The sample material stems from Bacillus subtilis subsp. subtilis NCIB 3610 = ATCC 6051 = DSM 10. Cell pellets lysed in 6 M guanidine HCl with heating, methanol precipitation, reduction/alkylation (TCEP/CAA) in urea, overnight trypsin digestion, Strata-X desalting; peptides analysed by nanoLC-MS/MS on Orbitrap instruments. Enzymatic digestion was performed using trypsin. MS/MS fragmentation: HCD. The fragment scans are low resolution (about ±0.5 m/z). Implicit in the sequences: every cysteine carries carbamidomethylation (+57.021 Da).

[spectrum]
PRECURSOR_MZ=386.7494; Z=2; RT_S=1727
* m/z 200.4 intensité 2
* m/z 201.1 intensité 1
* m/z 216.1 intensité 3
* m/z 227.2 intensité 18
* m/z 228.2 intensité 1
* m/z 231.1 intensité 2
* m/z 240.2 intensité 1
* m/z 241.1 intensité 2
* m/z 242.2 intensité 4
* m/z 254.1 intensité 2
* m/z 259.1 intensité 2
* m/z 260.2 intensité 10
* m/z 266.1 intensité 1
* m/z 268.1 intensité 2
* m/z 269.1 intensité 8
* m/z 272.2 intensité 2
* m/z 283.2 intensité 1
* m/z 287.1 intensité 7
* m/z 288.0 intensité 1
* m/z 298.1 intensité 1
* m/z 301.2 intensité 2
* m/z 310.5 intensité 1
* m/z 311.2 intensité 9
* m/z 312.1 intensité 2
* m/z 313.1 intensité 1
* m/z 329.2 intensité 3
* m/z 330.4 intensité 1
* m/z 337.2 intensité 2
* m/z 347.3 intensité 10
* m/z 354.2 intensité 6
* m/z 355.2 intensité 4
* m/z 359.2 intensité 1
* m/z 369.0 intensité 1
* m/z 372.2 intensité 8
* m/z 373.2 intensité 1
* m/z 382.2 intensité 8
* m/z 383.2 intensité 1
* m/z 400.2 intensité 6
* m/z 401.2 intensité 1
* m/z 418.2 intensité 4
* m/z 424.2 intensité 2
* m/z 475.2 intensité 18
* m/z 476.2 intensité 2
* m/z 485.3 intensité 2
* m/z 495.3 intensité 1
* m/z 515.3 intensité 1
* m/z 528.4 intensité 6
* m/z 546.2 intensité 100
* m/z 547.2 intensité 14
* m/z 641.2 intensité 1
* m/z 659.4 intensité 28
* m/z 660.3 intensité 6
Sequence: LLAGASLK (very high, 99%)
Elemental formula: C35H65N9O10; Precursor error: -1.5 ppm; Matched intensity: 71%; Cleavages seen: 6 of 7; Protein match: Carbamoyl phosphate synthase arginine-specific large chain (carB, P18185); Species: Bacillus subtilis
Marked peaks:
y2	260.2
y3	347.3
y4	418.2
y5	475.2
y6	546.2
y7	659.4
b2	227.2
b4	355.2
y2-H2O	242.2
y3-H2O	329.2
y4-H2O	400.2
b4-H2O	337.2
y5 isotope	476.2
y6 isotope	547.2
y7 isotope	660.3